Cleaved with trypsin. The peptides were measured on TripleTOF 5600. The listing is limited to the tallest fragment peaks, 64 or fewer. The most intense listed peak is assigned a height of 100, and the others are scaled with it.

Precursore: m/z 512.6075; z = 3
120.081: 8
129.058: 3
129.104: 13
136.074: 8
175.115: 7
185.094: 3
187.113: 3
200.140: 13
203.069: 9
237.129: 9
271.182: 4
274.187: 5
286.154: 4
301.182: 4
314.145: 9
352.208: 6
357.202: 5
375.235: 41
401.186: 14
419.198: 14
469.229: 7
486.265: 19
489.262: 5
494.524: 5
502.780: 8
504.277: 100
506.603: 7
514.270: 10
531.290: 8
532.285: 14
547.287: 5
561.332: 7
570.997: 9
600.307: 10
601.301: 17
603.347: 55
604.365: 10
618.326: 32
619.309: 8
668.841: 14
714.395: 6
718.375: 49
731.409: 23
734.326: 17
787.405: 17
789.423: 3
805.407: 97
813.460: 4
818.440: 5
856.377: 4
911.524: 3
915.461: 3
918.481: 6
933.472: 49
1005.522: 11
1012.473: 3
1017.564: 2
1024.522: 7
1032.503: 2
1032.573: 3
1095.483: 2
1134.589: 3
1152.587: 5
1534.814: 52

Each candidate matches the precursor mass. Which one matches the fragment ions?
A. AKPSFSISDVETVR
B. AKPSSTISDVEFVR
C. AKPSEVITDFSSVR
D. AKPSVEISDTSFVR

A, i.e. AKPSFSISDVETVR. b and y ions matched in the spectrum: 17 for A, 5 for B, 5 for C and 5 for D.

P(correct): 0.99
Fragment annotation: y1 175.115, y2 274.187, y3 375.235, y4 504.277, y5 603.347, y6 718.375, y7 805.407, y8 918.481, y9 1005.522, y10 1152.587, y12++ 668.841, b2 200.140, b5 531.290, b6 618.326, b7 731.409, b8 818.440, b9 933.472, y4-H2O 486.265, y7-H2O 787.405, y10-H2O 1134.589, b5-NH3 514.270, b6-H2O 600.307, b6-NH3 601.301, b7-H2O++ 357.202, b9-H2O 915.461, parent-H2O+++ 506.603, internal-PS 185.094, internal-PSFSIS 619.309, F immonium 120.081